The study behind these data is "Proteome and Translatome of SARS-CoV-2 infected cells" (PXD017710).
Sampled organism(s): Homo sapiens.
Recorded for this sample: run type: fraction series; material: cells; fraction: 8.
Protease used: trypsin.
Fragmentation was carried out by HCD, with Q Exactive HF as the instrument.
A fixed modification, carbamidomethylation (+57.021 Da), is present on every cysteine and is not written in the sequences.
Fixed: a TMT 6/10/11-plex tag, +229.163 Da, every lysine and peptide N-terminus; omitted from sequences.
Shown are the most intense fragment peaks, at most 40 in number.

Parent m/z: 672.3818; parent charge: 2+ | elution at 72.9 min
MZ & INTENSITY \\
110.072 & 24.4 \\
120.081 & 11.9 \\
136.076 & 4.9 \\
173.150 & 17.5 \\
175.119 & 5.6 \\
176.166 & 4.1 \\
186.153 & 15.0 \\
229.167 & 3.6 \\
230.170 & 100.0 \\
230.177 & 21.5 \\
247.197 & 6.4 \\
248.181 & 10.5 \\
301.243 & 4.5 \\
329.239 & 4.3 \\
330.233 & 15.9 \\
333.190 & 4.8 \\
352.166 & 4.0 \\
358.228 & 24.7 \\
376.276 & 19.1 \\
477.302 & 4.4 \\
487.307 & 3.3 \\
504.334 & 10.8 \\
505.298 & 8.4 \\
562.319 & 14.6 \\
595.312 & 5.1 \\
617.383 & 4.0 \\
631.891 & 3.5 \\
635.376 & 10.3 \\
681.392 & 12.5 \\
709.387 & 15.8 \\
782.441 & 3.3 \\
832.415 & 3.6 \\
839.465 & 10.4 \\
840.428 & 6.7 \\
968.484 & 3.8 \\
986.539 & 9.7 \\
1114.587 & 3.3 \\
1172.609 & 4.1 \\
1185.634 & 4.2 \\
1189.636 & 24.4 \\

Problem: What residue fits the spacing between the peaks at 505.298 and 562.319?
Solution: The peaks are 57.021 apart, matching glycine (G) with residue mass 57.021.

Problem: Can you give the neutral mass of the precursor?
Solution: Neutral mass = 2 × (m/z − 1.00728) = 1342.749 Da.

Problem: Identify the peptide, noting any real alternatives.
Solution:
  QFGFMQK (confidence 99%)

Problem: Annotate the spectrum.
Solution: 230.17 cleaved tag, 358.23 b1, 376.28 y1, 330.23 a1, 709.39 b4, 562.32 b3, 681.39 a4, 120.08 Imm-F, 504.33 y2, 839.47 y5, 635.38 y3, 986.54 y6, 505.30 b2, 840.43 b5, 477.30 a2, 352.17 internal-FGF, 968.48 b6, 487.31 y2-NH3, 782.44 y4

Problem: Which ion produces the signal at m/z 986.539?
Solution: The m/z 986.539 peak is y6, meaning the last 6 residues (FGFMQK), charge 1+.

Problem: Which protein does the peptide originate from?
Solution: Inositol 1,4,5-trisphosphate-gated calcium channel ITPR1 (ITPR1, Q14643), residues 577 to 583.